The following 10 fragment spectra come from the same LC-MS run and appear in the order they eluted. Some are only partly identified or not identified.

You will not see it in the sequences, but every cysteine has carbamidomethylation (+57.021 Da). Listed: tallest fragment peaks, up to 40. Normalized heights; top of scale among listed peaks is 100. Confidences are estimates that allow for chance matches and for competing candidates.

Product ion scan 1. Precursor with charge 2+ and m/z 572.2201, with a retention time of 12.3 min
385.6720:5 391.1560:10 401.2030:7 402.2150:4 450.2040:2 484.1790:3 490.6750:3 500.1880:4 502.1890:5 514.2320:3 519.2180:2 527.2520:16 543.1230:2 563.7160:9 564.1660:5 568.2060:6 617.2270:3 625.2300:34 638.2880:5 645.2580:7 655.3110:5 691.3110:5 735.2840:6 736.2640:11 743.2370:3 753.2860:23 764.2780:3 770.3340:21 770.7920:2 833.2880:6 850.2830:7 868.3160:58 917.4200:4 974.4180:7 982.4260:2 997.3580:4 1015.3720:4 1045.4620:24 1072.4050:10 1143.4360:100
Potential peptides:
* AGFDQGS(+79.97)PER	good, 95%
Fragment ions: 568.2060 y4, 625.2300 y5, 753.2860 y6, 868.3160 y7, 1015.3720 y8, 1072.4050 y9, 391.1560 b4, 519.2180 b5, 743.2370 b7, 527.2520 y5-H3PO4, 655.3110 y6-H3PO4, 735.2840 y6-H2O, 736.2640 y6-NH3, 770.3340 y7-H3PO4, 385.6720 y7-H3PO4++, 917.4200 y8-H3PO4, 997.3580 y8-H2O, 974.4180 y9-H3PO4, 502.1890 b5-NH3, 645.2580 b7-H3PO4, 563.7160 precursor-NH3++, 1143.4360 precursor

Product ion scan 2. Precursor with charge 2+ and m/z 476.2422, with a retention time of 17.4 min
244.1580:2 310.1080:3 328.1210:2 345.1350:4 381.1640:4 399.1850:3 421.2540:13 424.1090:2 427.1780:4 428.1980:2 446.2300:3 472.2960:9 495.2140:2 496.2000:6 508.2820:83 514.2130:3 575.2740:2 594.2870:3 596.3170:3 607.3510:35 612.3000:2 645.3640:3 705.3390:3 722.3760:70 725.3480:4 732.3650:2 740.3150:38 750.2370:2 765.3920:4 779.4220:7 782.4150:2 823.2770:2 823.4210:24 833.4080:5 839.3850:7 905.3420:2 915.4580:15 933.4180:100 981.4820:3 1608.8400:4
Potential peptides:
* QTDVSVFR	firm, 99%
Fragment ions: 421.2540 y3, 508.2820 y4, 607.3510 y5, 722.3760 y6, 823.4210 y7, 345.1350 b3, 427.1780 b4-NH3, 514.2130 b5-NH3

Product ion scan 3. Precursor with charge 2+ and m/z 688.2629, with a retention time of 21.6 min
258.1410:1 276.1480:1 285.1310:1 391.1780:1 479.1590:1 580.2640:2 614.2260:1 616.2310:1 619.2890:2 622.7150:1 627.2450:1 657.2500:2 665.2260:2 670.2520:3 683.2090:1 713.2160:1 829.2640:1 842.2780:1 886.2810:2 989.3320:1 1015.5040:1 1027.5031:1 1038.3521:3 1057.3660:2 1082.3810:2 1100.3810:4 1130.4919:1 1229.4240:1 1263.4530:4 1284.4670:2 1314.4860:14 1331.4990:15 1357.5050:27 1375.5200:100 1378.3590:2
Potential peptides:
* LSWTSEEVDEK and an iron(III) ion in place of three protons (+52.911 Da), position not fixed by the fragments	tentative, 40%
Fragment ions: 391.1780 y3, 619.2890 y5, 989.3320 y8, 886.2810 b7, 1100.3810 b9, 1229.4240 b10, 258.1410 y2-H2O, 622.7150 y10-H2O++, 1082.3810 b9-H2O, 1375.5200 precursor

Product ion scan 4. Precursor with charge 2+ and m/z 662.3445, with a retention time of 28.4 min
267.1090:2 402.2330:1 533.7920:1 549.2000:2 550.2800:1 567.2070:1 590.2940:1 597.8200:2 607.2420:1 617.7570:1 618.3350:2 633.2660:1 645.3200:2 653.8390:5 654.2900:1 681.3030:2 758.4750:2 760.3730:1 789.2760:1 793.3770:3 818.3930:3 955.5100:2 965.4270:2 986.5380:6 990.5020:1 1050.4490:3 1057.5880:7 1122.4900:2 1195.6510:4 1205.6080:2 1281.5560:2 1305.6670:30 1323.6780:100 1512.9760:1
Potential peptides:
* EHANDLLGDIVK	good, 90%
Fragment ions: 986.5380 y9, 1057.5880 y10, 597.8200 y11++, 267.1090 b2, 567.2070 b5, 793.3770 b7, 965.4270 b9, 549.2000 b5-H2O, 653.8390 precursor-NH3++, 1323.6780 precursor

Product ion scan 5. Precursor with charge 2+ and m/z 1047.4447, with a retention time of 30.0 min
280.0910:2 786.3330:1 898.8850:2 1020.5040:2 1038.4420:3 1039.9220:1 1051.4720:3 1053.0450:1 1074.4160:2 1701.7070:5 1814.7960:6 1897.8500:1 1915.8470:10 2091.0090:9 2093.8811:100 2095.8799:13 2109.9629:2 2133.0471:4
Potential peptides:
* AEDLTQNHQPSSFDMITC	tentative, 60%
Fragment ions: 280.0910 y2, 1701.7070 b15, 1814.7960 b16, 1915.8470 b17, 898.8850 b16-H2O++, 1897.8500 b17-H2O, 1038.4420 precursor-H2O++, 2093.8811 precursor

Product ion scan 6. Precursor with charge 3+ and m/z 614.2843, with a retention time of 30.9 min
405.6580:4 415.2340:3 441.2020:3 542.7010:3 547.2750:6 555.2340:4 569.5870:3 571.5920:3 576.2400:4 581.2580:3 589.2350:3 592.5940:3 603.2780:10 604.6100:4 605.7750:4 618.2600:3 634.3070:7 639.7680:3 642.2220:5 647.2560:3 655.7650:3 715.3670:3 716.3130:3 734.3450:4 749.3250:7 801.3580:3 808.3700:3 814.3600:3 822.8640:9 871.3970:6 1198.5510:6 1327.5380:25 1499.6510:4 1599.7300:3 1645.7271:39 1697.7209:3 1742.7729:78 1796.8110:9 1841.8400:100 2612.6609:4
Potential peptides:
* VPFAVVGANAEVSTVDGR with an iron(III) ion in place of three protons (+52.911 Da) (unlocalised)	tentative, 40%
Fragment ions: 547.2750 y5, 634.3070 y6, 1327.5380 y13, 749.3250 y15++, 822.8640 y16++, 871.3970 y17++, 581.2580 y17+++, 415.2340 b4, 715.3670 y7-H2O, 655.7650 y13-NH3++, 814.3600 y16-NH3++

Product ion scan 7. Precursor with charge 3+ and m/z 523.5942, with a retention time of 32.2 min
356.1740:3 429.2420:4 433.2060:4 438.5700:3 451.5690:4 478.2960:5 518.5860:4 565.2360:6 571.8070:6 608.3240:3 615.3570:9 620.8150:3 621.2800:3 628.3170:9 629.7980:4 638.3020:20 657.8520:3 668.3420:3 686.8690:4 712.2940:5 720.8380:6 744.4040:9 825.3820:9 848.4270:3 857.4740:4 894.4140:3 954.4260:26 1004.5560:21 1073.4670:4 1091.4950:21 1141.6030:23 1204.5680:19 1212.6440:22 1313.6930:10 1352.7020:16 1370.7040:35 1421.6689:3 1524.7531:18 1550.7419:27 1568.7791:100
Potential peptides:
* TN(-17.03)GTAHFLEHLAFK	fair, 70%
Fragment ions: 478.2960 y4, 615.3570 y5, 744.4040 y6, 857.4740 y7, 429.2420 y7++, 1004.5560 y8, 1141.6030 y9, 1212.6440 y10, 1313.6930 y11, 438.5700 y11+++, 1370.7040 y12, 565.2360 b6, 712.2940 b7, 825.3820 b8, 954.4260 b9, 1091.4950 b10, 1204.5680 b11, 638.3020 b12++, 1352.7020 y12-H2O, 1073.4670 b10-H2O, 629.7980 b12-NH3++, 1568.7791 precursor

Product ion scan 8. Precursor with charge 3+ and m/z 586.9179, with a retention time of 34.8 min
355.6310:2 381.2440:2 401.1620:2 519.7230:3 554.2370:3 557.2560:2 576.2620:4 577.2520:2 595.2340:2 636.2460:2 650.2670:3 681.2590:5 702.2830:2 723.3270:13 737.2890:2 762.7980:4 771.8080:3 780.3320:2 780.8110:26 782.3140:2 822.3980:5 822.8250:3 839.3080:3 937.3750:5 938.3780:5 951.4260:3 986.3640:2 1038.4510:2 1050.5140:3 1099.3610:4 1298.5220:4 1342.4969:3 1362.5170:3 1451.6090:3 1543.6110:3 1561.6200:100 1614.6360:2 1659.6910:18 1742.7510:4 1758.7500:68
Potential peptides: not identified

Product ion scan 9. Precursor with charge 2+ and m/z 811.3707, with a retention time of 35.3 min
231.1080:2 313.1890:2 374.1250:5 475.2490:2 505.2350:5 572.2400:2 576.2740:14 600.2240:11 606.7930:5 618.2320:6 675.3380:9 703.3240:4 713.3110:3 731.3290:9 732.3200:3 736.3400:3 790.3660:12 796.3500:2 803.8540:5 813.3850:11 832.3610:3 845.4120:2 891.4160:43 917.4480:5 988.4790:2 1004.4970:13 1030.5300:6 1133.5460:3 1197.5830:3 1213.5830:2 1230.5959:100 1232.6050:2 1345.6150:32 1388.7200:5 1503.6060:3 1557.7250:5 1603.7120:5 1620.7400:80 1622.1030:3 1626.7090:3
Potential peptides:
* EFDPEITDVASYVH	firm, 99%
Fragment ions: 505.2350 y4, 576.2740 y5, 675.3380 y6, 790.3660 y7, 891.4160 y8, 1004.4970 y9, 1133.5460 y10, 1230.5959 y11, 1345.6150 y12, 618.2320 b5, 731.3290 b6, 832.3610 b7, 606.7930 y11-H2O++, 374.1250 b3-H2O, 600.2240 b5-H2O, 713.3110 b6-H2O, 703.3240 a6

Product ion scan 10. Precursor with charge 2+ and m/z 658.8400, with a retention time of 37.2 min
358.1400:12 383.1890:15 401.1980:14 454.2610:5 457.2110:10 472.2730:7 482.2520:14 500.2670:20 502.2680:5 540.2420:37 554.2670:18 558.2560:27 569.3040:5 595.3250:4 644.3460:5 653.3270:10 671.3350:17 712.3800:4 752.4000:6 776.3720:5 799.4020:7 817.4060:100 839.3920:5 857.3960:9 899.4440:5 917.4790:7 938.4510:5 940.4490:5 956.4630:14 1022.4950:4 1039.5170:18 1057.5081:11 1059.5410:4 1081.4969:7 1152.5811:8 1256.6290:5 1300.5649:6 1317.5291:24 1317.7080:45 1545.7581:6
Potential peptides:
* EGTIVPMEVTIQ	good, 90%
Fragment ions: 817.4060 y7, 401.1980 b4, 500.2670 b5, 857.3960 b8, 956.4630 b9, 1057.5081 b10, 899.4440 y8-NH3, 383.1890 b4-H2O, 482.2520 b5-H2O, 839.3920 b8-H2O, 938.4510 b9-H2O, 1152.5811 b11-H2O, 472.2730 a5, 358.1400 internal PME, 558.2560 internal PMEVT, 671.3350 internal PMEVTI

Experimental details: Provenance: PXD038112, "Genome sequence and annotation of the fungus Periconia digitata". The origin of the sample is Periconia digitata. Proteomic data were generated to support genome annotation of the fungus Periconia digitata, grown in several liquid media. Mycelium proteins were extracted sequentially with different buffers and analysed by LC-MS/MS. Recorded for this sample: strain: Y3 (CNCM I-4278); material: mycelium. Digestion protease: trypsin. Tandem mass spectra were obtained on timsTOF Pro.